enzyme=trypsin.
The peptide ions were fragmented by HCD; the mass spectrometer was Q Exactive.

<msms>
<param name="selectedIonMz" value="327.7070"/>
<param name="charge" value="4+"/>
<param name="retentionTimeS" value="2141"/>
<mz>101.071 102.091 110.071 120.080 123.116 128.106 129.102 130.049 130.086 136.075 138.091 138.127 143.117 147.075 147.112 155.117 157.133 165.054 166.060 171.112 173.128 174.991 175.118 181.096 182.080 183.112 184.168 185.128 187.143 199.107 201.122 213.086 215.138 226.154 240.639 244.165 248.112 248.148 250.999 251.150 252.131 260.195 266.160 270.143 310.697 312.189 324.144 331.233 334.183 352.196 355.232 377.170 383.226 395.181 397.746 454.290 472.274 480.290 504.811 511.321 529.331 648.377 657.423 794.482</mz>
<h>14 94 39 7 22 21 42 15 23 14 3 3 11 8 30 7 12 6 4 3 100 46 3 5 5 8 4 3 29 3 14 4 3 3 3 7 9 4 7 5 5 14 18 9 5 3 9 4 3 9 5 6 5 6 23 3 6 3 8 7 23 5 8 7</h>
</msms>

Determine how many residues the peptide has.
Residues: 12.

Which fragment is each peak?
immonium H 110.071, y1-H2O 129.102, y1-NH3 130.086, y1 147.112, a2 173.128, b2-H2O 183.112, b2 201.122, internal PTA-H2O 252.131, y2 260.195, internal PTA 270.143, y3 331.233, internal TIH-H2O 334.183, internal TIH 352.196, b4-H2O 383.226, y7^2 397.746, y8^2 454.290, internal TIHK 480.290, y9^2 504.811, y5-H2O 511.321, y5 529.331, y6 657.423, y7 794.482

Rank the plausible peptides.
{"VTVTIHKPTAIK": "99%"}

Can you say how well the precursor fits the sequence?
The error is +1.2 ppm relative to the theoretical m/z of 327.7066.

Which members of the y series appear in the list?
y1, y2, y3, y5, y6, y7, y8 and y9.

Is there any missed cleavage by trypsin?
Missed sites: 0.